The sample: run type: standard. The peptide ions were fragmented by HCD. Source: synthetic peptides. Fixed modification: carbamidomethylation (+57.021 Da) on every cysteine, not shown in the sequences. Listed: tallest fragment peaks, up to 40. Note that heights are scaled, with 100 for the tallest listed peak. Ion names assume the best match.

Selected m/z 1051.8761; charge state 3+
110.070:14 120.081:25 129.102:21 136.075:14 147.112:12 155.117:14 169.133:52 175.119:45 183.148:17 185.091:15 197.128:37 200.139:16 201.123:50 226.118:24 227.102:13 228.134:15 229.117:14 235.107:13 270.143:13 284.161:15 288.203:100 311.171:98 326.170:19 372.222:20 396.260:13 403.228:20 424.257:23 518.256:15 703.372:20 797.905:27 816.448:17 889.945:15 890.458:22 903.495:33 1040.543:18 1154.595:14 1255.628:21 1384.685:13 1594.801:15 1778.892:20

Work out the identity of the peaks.
y1 at 175.12, y2 at 288.20, y3 at 403.23, y4 at 518.26, y6 at 703.37, y7 at 816.45, y8 at 903.50, y9 at 1040.54, y10 at 1154.60, y11 at 1255.63, y12 at 1384.69, y14 at 1594.80, y14²⁺ at 797.91, y16 at 1778.89, y16²⁺ at 889.95, b2 at 229.12, b3 at 326.17, a2 at 201.12, int. PV-CO at 169.13, int. PS at 185.09, int. PV at 197.13, int. NL-CO at 200.14, int. NL at 228.13, int. SF at 235.11, int. PVN at 311.17, H immonium at 110.07, F immonium at 120.08

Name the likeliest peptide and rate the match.
DLPVNLTSFSLSTPSPLETNHSLGKDDLR (very strong)

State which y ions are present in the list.
y1, y2, y3, y4, y6, y7, y8, y9, y10, y11, y12, y14 and y16.

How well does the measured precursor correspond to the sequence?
+2.4 ppm, based on a calculated m/z of 1051.8736.

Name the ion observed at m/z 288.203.
The ion y2 accounts for m/z 288.203: the last 2 residues (LR), charge 1+.